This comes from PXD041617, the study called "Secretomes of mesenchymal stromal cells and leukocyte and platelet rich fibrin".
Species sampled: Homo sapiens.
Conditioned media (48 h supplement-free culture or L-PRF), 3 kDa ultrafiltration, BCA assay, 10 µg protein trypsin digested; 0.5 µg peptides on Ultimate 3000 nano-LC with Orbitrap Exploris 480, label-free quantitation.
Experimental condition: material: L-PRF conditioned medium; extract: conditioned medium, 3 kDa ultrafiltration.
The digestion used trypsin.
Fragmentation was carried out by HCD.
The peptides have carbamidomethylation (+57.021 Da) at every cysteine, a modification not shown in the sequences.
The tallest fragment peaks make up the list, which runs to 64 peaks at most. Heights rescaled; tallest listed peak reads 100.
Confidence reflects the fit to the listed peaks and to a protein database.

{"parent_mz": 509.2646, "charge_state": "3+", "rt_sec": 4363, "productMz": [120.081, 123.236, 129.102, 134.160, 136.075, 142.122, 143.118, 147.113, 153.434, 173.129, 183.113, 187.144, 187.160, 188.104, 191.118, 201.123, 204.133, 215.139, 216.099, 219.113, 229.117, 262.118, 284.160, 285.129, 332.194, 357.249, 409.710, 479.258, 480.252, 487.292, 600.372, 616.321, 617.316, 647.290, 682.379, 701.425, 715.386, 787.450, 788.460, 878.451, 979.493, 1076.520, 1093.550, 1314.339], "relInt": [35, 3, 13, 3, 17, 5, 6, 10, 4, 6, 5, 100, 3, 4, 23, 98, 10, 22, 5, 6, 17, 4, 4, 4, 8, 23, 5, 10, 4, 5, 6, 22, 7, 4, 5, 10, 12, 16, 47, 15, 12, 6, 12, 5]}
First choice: TLAFNTYVHFQGK
Certainty: very high
Modifications: none
Formula: C72H104N18O19
Mass error: -0.4 ppm
Explained intensity: 54%
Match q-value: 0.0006
Source protein: Angiotensinogen (AGT, P01019)
Protein positions: 266-278
Species: Homo sapiens
Order not fixed by the main ion series: T1-L2, A3-F4
Annotated peaks:
| m/z | ion |
|---|---|
| 147.113 | y1 |
| 204.133 | y2 |
| 332.194 | y3 |
| 479.258 | y4 |
| 616.321 | y5 |
| 715.386 | y6 |
| 878.451 | y7 |
| 979.493 | y8 |
| 1093.550 | y9 |
| 215.139 | b2 |
| 129.102 | y1-H2O |
| 1076.520 | y9-NH3 |
| 187.144 | a2 |
| 188.104 | NT-CO internal |
| 191.118 | AF-CO internal |
| 216.099 | NT internal |
| 219.113 | AF internal |
| 262.118 | FN internal |
| 120.081 | imm. F |
| 136.075 | imm. Y |